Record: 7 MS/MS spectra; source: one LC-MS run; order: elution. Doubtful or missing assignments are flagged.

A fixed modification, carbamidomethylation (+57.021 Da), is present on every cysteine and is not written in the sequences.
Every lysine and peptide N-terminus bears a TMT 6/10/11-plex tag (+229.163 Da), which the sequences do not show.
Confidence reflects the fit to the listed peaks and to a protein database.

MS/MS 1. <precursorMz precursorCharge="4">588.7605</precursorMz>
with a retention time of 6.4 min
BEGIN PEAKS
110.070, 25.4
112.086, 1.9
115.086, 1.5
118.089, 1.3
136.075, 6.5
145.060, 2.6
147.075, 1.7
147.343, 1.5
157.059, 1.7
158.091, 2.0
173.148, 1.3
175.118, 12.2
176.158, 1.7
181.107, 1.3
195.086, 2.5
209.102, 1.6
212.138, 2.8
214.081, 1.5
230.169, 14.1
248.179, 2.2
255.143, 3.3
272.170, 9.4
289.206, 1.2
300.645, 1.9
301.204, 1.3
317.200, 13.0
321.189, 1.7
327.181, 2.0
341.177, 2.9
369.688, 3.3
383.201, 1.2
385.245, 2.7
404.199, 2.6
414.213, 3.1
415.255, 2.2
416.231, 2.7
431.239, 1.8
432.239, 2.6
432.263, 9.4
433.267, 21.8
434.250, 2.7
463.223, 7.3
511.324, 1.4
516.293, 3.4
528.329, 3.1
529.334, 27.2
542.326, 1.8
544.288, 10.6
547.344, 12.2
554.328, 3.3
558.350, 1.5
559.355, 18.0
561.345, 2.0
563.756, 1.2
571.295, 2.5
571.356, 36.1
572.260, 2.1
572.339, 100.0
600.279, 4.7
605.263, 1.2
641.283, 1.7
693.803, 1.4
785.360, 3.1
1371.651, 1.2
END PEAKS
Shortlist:
1. GEQHGSSSGSSSSYGQHGSGSR, 90%
Order taken from the database: G1-E2, S6-S10, S11-Y14, G15-Q16, G18-S21
Fragment matches:
imm H 110.07
imm R-NH3 112.09
imm Y 136.08
y1-NH3+ 158.09
y1+ 175.12
whole tag 230.17
y6++ 300.65
b4++ 341.18
b5++ 369.69
b6-H2O++ 404.20
b2+ 416.23
y5+ 463.22
a3+ 516.29
b3+ 544.29
b10++ 572.26
y6+ 600.28
y12++ 605.26
b13-H2O++ 693.80
y8+ 785.36

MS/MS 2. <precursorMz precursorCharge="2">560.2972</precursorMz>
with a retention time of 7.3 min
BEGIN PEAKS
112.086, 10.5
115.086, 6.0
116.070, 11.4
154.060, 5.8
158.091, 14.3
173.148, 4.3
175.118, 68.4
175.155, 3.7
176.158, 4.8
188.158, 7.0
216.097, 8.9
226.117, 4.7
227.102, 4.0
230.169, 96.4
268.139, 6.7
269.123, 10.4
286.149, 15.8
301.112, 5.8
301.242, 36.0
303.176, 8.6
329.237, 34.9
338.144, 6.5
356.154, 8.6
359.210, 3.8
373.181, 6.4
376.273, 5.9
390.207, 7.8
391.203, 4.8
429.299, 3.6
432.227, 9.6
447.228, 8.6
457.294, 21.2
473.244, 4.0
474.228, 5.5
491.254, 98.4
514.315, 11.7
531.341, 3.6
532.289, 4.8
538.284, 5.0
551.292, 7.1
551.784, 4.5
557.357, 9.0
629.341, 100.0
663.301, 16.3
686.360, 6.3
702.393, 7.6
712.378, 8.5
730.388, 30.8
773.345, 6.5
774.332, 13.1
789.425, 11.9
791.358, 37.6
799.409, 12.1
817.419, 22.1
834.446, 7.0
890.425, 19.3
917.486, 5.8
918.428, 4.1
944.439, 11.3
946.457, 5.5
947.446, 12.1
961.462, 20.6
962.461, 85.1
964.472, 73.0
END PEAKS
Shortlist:
1. VQGDTSQR, 99%
Order taken from the database: none
Fragment matches:
imm R-NH3 112.09
y1-NH3+ 158.09
y1+ 175.12
int(SQ) 216.10
whole tag 230.17
y2-NH3+ 286.15
int(QGD) 301.11
a1+ 301.24
y2+ 303.18
b1+ 329.24
y3-NH3+ 373.18
y3+ 390.21
a2+ 429.30
b2+ 457.29
y4-H2O+ 473.24
y4-NH3+ 474.23
y4+ 491.25
b3+ 514.32
precursor-H2O++ 551.29
precursor-NH3++ 551.78
b4+ 629.34
y6+ 663.30
a5+ 702.39
b5-H2O+ 712.38
b5+ 730.39
y7-H2O+ 773.35
y7-NH3+ 774.33
a6+ 789.43
y7+ 791.36
b6-H2O+ 799.41
b6+ 817.42

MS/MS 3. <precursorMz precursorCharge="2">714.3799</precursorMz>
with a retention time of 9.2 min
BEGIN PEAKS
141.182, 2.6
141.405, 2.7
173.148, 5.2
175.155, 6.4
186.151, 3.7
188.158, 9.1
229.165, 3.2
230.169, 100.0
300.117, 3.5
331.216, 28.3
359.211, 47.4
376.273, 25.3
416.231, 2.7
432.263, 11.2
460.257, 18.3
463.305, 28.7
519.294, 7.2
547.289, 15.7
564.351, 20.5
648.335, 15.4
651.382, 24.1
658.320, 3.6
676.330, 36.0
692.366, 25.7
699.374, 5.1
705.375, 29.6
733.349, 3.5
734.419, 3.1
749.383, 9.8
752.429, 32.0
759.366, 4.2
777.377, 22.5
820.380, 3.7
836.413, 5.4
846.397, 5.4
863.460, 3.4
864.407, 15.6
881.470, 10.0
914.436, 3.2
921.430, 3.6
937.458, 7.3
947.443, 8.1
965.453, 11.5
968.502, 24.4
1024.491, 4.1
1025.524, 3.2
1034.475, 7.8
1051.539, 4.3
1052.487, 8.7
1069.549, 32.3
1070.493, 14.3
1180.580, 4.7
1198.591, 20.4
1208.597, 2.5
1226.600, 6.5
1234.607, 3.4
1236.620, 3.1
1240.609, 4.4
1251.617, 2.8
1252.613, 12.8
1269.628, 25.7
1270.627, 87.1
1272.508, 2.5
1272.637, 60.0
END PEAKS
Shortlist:
1. ETSETSTSK, 99%
Order taken from the database: none
Fragment matches:
whole tag 230.17
a1+ 331.22
b1+ 359.21
y1+ 376.27
a2+ 432.26
b2+ 460.26
y2+ 463.31
a3+ 519.29
b3+ 547.29
y3+ 564.35
a4+ 648.34
y4+ 651.38
b4-H2O+ 658.32
b4+ 676.33
precursor-H2O++ 705.38
y5-H2O+ 734.42
a5+ 749.38
y5+ 752.43
b5-H2O+ 759.37
b5+ 777.38
a6+ 836.41
b6-H2O+ 846.40
y6-H2O+ 863.46
b6+ 864.41
y6+ 881.47
a7+ 937.46
b7-H2O+ 947.44
b7+ 965.45
y7+ 968.50
a8+ 1024.49
b8-H2O+ 1034.48
y8-H2O+ 1051.54
b8+ 1052.49
y8+ 1069.55

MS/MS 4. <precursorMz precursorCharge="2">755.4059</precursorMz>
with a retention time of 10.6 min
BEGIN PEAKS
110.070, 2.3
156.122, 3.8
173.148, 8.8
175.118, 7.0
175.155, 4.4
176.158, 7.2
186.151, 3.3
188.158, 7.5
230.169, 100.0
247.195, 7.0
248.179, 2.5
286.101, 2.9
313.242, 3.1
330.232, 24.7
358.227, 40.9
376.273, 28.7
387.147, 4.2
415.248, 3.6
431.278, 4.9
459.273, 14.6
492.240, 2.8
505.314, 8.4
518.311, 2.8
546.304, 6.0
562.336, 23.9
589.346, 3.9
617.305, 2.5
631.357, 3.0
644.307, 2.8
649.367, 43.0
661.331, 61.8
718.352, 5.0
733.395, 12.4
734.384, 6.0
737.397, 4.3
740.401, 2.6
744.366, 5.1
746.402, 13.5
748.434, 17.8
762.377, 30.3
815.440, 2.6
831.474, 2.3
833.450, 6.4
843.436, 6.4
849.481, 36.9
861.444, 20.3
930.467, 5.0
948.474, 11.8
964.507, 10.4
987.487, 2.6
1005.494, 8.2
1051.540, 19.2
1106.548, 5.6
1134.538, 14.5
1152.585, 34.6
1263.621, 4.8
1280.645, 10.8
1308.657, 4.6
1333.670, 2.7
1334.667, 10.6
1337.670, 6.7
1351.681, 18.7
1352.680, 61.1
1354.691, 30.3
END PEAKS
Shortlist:
1. QTSDTVSGEK, 99%
Order taken from the database: none
Fragment matches:
whole tag 230.17
a1+ 330.23
b1+ 358.23
y1+ 376.27
a2+ 431.28
b2+ 459.27
y2+ 505.31
a3+ 518.31
b3+ 546.30
y3+ 562.34
y4-H2O+ 631.36
b4-NH3+ 644.31
y4+ 649.37
b4+ 661.33
a5+ 734.38
b5-H2O+ 744.37
precursor-H2O++ 746.40
y5+ 748.43
b5+ 762.38
y6-H2O+ 831.47
a6+ 833.45
b6-H2O+ 843.44
y6+ 849.48
b6+ 861.44
b7-H2O+ 930.47
b7+ 948.47
y7+ 964.51
b8-H2O+ 987.49
b8+ 1005.49
y8+ 1051.54
a9+ 1106.55
b9+ 1134.54
y9+ 1152.59

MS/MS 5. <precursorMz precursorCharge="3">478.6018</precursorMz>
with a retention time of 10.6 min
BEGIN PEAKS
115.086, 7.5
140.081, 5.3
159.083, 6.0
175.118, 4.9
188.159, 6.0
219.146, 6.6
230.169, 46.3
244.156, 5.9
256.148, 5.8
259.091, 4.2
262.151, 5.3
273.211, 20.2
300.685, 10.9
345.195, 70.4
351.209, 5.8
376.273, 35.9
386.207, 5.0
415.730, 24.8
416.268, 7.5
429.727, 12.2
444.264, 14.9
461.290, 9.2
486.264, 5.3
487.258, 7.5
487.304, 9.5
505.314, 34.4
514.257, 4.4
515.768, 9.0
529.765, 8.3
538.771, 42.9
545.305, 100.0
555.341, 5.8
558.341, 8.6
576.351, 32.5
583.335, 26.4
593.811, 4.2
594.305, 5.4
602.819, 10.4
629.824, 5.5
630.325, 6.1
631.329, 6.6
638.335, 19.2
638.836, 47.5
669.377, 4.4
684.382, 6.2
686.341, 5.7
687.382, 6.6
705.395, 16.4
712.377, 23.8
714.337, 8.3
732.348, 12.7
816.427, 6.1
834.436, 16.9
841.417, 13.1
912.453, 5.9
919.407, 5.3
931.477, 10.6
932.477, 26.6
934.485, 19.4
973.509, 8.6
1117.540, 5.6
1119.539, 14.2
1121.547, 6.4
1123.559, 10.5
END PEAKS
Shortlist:
1. DVREEAEK, 99%
Order taken from the database: none
Fragment matches:
whole tag 230.17
y2-H2O++ 244.16
int(EE) 259.09
b3++ 300.69
b1+ 345.20
y1+ 376.27
a2+ 416.27
b5++ 429.73
b2+ 444.26
y6-NH3++ 487.26
y2-H2O+ 487.30
y2+ 505.31
int(VREE) 514.26
b7++ 529.77
y7++ 545.31
y3-H2O+ 558.34
y3+ 576.35
b3-NH3+ 583.34
y4-H2O+ 687.38
y4+ 705.40
b4-NH3+ 712.38
y5-H2O+ 816.43
y5+ 834.44
b5-NH3+ 841.42
b6-NH3+ 912.45
y6-NH3+ 973.51

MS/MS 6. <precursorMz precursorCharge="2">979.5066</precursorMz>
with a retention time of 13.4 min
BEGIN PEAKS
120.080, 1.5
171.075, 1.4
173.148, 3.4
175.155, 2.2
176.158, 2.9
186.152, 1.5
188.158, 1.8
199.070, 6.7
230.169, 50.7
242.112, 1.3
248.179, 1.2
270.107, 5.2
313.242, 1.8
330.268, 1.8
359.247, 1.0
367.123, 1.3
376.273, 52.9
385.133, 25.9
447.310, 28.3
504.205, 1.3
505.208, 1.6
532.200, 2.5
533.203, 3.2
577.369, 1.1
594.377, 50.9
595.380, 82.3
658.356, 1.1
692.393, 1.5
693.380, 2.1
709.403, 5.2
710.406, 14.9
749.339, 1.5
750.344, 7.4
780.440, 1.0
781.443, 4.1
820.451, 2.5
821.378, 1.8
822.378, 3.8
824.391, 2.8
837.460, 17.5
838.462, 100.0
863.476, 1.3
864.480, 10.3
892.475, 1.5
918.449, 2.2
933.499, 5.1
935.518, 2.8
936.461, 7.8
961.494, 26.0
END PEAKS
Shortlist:
1. LEEEGGPGEQAQQK, 60%
Fragment matches:
whole tag 230.17
y1-NH3+ 359.25
y1+ 376.27

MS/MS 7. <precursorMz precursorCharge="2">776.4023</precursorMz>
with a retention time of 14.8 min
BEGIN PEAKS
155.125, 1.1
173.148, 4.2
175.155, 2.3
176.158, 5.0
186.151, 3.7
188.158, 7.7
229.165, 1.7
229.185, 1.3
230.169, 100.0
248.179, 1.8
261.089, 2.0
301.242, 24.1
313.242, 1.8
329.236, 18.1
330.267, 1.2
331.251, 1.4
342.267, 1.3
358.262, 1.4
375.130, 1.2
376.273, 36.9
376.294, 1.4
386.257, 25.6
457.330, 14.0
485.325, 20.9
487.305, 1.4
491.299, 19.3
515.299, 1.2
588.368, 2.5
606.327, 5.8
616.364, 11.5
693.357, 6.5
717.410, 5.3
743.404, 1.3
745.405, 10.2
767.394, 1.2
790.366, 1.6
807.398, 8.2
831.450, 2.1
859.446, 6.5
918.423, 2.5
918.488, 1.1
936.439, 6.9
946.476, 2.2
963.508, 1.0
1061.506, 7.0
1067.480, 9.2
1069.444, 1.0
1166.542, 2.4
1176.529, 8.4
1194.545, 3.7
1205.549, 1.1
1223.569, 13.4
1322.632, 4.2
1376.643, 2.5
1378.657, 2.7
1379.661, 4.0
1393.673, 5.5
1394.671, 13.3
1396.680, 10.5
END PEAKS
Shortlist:
1. VGVMENSDDK, 99%
Order taken from the database: none
Fragment matches:
whole tag 230.17
int(ME) 261.09
a1+ 301.24
b1+ 329.24
a2+ 358.26
int(MEN) 375.13
y1+ 376.27
b2+ 386.26
a3+ 457.33
b3+ 485.33
y2+ 491.30
a4+ 588.37
y3+ 606.33
b4+ 616.36
y4+ 693.36
a5+ 717.41
b5+ 745.41
precursor-H2O++ 767.39
y5-NH3+ 790.37
y5+ 807.40
a6+ 831.45
b6+ 859.45
y6-H2O+ 918.42
a7+ 918.49
y6+ 936.44
b7+ 946.48
b8+ 1061.51
y7+ 1067.48
y8+ 1166.54
b9+ 1176.53
y9-H2O+ 1205.55
y9+ 1223.57

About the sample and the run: Proteolysis was carried out with trypsin. Fragmented by HCD.